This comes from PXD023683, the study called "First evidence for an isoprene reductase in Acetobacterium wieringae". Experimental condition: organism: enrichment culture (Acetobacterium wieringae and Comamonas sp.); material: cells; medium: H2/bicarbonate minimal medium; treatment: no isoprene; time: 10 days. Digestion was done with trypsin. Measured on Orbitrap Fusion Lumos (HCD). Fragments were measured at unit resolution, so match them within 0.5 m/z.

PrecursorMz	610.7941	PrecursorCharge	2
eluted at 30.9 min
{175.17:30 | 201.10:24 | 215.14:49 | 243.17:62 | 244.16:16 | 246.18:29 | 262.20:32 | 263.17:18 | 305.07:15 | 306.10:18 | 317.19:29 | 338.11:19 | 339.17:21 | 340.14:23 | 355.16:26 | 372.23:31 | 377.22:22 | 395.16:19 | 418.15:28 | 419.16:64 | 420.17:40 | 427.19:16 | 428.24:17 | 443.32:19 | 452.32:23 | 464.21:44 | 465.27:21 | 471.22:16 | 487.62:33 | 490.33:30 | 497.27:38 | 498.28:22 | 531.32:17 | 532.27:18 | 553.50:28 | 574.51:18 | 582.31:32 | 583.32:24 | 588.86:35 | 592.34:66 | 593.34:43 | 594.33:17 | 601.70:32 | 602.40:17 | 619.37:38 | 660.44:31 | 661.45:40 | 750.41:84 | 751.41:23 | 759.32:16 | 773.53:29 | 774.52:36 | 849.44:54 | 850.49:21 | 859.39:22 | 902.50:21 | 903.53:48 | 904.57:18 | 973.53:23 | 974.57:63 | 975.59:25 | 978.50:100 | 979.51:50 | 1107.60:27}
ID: LEEVMEISDR (prob. 99%)
PTMs: none; Elemental formula: C50H85N13O20S; Calculated mass: 1219.5755 Da; Precursor mass error: -1.5 ppm; Matched intensity: 34%; Backbone bonds with an ion: 8 of 9; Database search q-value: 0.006; Neutral mass: 1219.574 Da; Order taken from the database: S8-D9
Explained peaks:
ion	m/z
y1	175.17
a2	215.14
b2	243.17
b3	372.23
y3	377.22
a4	443.32
b4	471.22
y4	490.33
p-H2O 2+	601.70
y5	619.37
y6	750.41
y6 isotope	751.41
y7	849.44
y7 isotope	850.49
y8	978.50
y8 isotope	979.51
y9	1107.60